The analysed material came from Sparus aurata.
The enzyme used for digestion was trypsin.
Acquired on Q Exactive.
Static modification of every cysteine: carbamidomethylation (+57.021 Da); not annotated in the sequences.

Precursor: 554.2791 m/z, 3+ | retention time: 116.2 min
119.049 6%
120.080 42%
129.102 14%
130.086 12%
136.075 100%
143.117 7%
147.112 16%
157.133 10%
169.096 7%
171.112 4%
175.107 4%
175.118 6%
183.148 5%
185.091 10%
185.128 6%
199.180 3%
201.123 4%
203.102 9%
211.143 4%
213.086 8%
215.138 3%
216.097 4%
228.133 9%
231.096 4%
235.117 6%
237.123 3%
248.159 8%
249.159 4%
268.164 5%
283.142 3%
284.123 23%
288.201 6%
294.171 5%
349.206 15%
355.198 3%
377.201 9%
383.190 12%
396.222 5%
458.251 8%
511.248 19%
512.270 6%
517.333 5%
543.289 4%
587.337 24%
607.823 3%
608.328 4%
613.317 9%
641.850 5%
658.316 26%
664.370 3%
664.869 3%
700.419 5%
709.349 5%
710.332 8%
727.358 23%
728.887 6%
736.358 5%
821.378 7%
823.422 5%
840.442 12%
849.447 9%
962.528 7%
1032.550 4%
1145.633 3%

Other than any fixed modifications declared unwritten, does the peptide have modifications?
None to report.

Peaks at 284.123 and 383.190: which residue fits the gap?
The two peaks differ by 99.067; this matches valine (V), residue mass 99.068.

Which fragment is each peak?
y(1)+ +K 147.11
y(2)+ +T 248.16
y(3)+ +T 349.21
y(3)++ 175.11
y(4)+ +Y 512.27
y(5)+ +T 613.32
y(6)+ +N 727.36
y(7)+ +L 840.44
b(2)+ +DP 213.09
b(3)+ +A 284.12
b(4)+ +V 383.19
b(5)+ +Q 511.25
b(6)+ +F 658.32
b(7)+ +Y 821.38
y(1)-H2O+ 129.10
y(1)-NH3+ 130.09
y(6)-H2O+ 709.35
y(6)-NH3+ 710.33
y(7)-NH3+ 823.42
a(2)+ 185.09
a(4)+ 355.20
internal-AV-CO 143.12
internal-PA 169.10
internal-AV 171.11
internal-TT 203.10
internal-NT 216.10
internal-VQ 228.13
internal-PAV 268.16
internal-PAVQ 396.22
internal-PAVQF 543.29
imm. F 120.08
imm. Y 136.08

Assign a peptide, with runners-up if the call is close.
1. DPAVQFYLNTYTTK | 99%

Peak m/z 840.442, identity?
m/z 840.442, ion y(7)+, the last 7 residues (LNTYTTK), charge 1+.

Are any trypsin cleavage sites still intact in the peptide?
There are none.

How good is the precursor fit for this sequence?
Calculated m/z: 554.2788; error: +0.6 ppm.